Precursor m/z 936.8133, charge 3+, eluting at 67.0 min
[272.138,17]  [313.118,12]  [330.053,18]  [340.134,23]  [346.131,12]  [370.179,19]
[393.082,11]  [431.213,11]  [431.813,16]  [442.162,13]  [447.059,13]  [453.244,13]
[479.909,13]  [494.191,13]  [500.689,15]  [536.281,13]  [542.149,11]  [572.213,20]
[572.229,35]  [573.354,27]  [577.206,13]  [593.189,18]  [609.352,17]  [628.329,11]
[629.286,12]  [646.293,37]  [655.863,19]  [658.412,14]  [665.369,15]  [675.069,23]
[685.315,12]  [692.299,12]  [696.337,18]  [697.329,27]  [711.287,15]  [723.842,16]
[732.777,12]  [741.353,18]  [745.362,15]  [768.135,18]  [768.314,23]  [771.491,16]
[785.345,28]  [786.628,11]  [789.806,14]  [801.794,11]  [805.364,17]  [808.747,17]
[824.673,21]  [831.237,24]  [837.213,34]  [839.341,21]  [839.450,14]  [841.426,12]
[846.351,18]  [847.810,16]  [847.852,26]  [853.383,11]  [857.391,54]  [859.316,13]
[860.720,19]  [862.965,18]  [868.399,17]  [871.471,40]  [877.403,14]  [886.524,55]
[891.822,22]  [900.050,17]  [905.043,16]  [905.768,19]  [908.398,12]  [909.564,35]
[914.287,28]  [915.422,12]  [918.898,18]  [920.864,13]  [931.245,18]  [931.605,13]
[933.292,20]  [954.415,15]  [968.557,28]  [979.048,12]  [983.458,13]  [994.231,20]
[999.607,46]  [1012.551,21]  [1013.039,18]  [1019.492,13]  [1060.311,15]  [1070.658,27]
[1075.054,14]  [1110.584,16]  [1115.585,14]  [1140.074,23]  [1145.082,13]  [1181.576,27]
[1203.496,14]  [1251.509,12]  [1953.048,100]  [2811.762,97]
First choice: GNVGDEGGVAPNIQTAEEALDLIVDAIK
Confidence: probable, 90%
Modifications: none
Explained intensity: 24%
Bond coverage: 9 of 27
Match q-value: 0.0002
Peptide ends: one end was not made by the enzyme
Marked peaks:
658.412	y6
771.491	y7
886.524	y8
999.607	y9
1070.658	y10
871.471	y16++
1953.048	y18
1012.551	y19++
572.229	b6
785.345	b9
655.863	y12-H2O++
862.965	y16-NH3++
1110.584	y22-NH3++
768.314	b9-NH3
839.341	b10-NH3
453.244	int. PNIQ

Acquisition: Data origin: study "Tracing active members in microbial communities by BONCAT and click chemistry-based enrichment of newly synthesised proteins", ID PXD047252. Organisms in this study: Saccharomyces cerevisiae and Escherichia coli str. K-12 substr. W3110. Recorded for this sample: extract: newly synthesised protein eluate (amino acid-blocked streptavidin beads). Proteins were subjected to digestion with trypsin. MS used: Bruker Daltonics timsTOF series.